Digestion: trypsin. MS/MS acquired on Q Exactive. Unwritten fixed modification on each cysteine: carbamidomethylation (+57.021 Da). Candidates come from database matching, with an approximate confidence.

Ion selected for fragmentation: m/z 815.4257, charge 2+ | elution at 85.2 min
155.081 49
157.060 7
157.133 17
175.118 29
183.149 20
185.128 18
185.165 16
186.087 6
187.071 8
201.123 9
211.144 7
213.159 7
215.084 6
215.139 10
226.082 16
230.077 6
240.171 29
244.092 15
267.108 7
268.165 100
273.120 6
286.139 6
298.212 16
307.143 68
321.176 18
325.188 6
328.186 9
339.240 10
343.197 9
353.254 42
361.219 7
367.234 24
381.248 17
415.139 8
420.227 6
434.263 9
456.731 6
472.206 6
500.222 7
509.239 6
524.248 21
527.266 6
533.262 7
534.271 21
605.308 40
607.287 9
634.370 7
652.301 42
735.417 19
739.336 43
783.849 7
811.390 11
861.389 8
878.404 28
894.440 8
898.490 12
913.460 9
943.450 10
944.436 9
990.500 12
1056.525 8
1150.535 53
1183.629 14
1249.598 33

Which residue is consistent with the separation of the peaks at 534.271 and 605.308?
A difference of 71.037 is observed; it matches alanine (A), residue mass 71.037.

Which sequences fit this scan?
LPGIVCGNTLANICK, very strong, 99%

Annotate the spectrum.
m/z 307.143: y2
m/z 420.227: y3
m/z 534.271: y4
m/z 605.308: y5
m/z 990.500: y9
m/z 1150.535: y10
m/z 1249.598: y11
m/z 211.144: b2
m/z 268.165: b3
m/z 381.248: b4
m/z 894.440: b9-H2O
m/z 183.149: a2
m/z 240.171: a3
m/z 353.254: a4
m/z 273.120: internal GNT
m/z 367.234: internal PGIV
m/z 527.266: internal PGIVC

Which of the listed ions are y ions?
y2, y3, y4, y5, y9, y10 and y11.

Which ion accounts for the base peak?
m/z 268.165 = b3; the first 3 residues (LPG), charge 1+.